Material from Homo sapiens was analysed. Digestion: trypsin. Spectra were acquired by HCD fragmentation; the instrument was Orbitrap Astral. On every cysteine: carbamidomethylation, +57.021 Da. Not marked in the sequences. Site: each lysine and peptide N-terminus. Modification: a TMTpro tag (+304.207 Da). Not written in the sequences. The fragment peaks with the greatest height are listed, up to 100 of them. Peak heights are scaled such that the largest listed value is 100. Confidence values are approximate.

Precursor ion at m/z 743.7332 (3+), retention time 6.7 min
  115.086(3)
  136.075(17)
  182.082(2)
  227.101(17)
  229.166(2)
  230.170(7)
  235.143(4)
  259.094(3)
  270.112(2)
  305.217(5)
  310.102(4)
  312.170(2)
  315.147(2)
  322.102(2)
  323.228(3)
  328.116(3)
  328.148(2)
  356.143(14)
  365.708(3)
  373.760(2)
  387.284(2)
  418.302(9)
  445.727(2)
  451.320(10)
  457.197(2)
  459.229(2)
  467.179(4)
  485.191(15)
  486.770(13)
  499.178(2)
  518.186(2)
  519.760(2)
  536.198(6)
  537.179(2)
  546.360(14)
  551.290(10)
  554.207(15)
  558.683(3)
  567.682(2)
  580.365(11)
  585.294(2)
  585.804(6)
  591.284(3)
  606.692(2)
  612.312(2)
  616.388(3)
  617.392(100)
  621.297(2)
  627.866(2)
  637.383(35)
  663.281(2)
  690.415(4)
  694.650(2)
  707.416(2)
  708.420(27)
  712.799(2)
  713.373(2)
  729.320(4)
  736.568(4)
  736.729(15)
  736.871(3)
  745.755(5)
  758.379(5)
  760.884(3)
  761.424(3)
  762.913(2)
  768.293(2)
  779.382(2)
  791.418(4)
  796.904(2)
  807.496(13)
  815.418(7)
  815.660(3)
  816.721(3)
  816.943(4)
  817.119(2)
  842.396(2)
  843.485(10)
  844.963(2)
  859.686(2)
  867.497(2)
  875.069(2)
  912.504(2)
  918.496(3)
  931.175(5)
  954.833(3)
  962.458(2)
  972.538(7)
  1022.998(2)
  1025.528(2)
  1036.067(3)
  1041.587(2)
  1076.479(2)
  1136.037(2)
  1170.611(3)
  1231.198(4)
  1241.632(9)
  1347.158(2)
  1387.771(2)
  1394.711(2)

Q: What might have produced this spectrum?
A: LGAAPEEESAYVAGEK
Match confidence: firm, 99%

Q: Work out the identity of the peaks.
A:
* 136.075 = imm. Y
* 227.101 = int PE
* 259.094 = int EE
* 305.217 = tag ion
* 356.143 = int PEE
* 418.302 = b1
* 451.320 = y1
* 485.191 = int PEEE
* 546.360 = b3
* 580.365 = y2
* 617.392 = b4
* 637.383 = y3
* 690.415 = y4-H2O
* 708.420 = y4
* 758.379 = y11 2+
* 807.496 = y5
* 843.485 = b6
* 972.538 = b7
* 1041.587 = y7
* 1170.611 = b9-H2O
* 1241.632 = b10-H2O